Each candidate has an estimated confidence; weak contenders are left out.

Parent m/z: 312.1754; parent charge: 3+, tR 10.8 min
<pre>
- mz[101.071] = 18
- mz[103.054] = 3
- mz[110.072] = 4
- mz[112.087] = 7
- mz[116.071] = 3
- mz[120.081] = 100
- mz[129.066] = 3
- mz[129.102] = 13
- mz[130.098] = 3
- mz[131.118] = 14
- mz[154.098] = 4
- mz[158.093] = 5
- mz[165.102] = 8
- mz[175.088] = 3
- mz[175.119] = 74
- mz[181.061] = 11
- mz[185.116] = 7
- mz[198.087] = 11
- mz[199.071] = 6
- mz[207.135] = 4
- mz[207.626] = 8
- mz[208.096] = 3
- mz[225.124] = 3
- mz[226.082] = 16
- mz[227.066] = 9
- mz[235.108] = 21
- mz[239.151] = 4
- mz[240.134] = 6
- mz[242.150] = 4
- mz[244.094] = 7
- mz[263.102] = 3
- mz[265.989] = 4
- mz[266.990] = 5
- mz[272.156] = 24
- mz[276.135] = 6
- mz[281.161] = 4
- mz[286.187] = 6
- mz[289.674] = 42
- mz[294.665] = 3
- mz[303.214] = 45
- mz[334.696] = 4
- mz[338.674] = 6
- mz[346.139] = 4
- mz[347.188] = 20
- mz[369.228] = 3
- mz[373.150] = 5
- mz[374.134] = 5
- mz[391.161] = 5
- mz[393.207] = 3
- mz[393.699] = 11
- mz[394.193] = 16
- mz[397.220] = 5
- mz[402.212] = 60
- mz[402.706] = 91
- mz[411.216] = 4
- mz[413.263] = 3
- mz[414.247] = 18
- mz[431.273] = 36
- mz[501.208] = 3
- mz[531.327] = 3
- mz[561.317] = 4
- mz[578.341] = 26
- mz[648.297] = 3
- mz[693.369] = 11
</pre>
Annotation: 175.12 is y1 +R | 303.21 is y2 +K | 431.27 is y3 +Q | 578.34 is y4 +F | 289.67 is y4^2+ | 693.37 is y5 +D | 347.19 is y5^2+ | 411.22 is y6^2+ +Q | 242.15 is b2 +LQ | 158.09 is y1-NH3 | 286.19 is y2-NH3 | 413.26 is y3-H2O | 414.25 is y3-NH3 | 207.63 is y3-NH3^2+ | 561.32 is y4-NH3 | 281.16 is y4-NH3^2+ | 338.67 is y5-NH3^2+ | 402.21 is y6-H2O^2+ | 402.71 is y6-NH3^2+ | 225.12 is b2-NH3 | 235.11 is DF-CO internal | 244.09 is QD internal | 263.10 is DF internal | 276.14 is FQ internal | 391.16 is QDF internal | 101.07 is Q immonium | 112.09 is R-NH3 immonium | 120.08 is F immonium
Interpretation: LQDFQKR, 99%
Monoisotopic mass: 933.5032 Da; Error: +1.2 ppm; Bonds covered: 6 of 6; Residues the ladder does not order: none

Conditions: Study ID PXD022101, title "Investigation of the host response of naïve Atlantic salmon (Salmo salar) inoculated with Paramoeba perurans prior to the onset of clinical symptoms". Species of origin: Salmo salar. Sample conditions: material: blood serum. Digestion enzyme: trypsin. Acquired on Q Exactive with HCD.